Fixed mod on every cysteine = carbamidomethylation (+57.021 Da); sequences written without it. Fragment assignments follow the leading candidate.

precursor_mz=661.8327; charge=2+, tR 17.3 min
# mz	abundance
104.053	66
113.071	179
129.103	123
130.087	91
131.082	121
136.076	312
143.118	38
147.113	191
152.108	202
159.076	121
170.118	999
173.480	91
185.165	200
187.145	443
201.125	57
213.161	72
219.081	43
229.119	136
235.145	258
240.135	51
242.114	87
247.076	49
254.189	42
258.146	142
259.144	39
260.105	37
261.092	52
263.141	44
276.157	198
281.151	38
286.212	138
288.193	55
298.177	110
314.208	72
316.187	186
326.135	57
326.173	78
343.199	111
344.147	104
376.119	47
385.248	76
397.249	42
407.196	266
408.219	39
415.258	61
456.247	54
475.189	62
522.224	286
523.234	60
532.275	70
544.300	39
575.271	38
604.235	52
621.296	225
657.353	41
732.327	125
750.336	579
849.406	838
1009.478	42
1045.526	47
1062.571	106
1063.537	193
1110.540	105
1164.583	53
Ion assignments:
  104.053 M immonium
  129.103 y(1)-H2O
  130.087 y(1)-NH3
  131.082 a(2)
  147.113 y(1)
  159.076 b(2)
  201.125 int(VE-CO)
  219.081 int(DM-CO)
  229.119 int(VE)
  242.114 b(3)-H2O
  247.076 int(DM)
  258.146 y(2)-H2O
  261.092 int(ME)
  276.157 y(2)
  286.212 int(K[+86.0368]V-CO)
  288.193 int(TK[+86.0368]-CO)
  298.177 int(TK[+86.0368]-H2O)
  314.208 int(K[+86.0368]V)
  316.187 int(TK[+86.0368])
  326.135 int(EVD-H2O)
  344.147 int(EVD)
  376.119 int(DME)
  397.249 int(TK[+86.0368]V-H2O)
  407.196 y(3)
  415.258 int(TK[+86.0368]V)
  456.247 b(4)-H2O
  475.189 int(EVDM)
  522.224 y(4)
  532.275 y(8)++
  544.300 int(TK[+86.0368]VE)
  621.296 y(5)
  732.327 y(6)-H2O
  750.336 y(6)
  849.406 y(7)
  1045.526 y(8)-H2O
  1063.537 y(8)
  1164.583 y(9)
Candidates, best first:
1. ASTK[+86.0368]VEVDMEK (prob. 90%)
Calculated monoisotopic mass: 1321.6435 Da | Matched intensity: 58% | Stretches of unproven order: A1-S2

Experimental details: Taxon: Mus musculus. enzyme=trypsin. The peptide ions were fragmented by HCD; the mass spectrometer was Q Exactive Plus.